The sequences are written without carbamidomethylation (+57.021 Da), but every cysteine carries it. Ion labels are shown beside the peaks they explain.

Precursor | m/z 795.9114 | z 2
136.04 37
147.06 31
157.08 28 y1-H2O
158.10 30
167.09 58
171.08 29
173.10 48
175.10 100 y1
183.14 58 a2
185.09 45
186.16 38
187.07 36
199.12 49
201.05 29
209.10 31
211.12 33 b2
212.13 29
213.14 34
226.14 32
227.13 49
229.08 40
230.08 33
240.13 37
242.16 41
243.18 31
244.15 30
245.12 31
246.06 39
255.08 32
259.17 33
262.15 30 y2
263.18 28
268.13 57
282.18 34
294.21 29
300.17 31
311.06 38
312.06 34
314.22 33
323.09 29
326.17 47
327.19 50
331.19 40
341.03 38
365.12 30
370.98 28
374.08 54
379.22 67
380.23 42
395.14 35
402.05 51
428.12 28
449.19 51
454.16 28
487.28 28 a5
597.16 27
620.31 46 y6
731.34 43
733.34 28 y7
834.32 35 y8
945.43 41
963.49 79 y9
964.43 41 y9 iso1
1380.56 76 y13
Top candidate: IPSGCIETLSASLSR
Conf.: 0.99
Precursor error: -0.0 ppm; Explained intensity: 23%; Backbone bonds with an ion: 7 of 14; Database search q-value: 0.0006; Protein match: Uncharacterized HTH-type transcriptional regulator YdcI (ydcI, P77171); Organism: Escherichia coli; Stretches of unproven order: I1-P2, S3-I6, S10-L13

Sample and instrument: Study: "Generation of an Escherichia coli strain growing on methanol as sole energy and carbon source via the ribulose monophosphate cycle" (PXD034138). The biological source of the sample is Escherichia coli. The sample: material: cells. Proteins were subjected to digestion with trypsin. The measurements were made on Orbitrap Fusion Lumos. The fragment scans are low resolution (about ±0.5 m/z).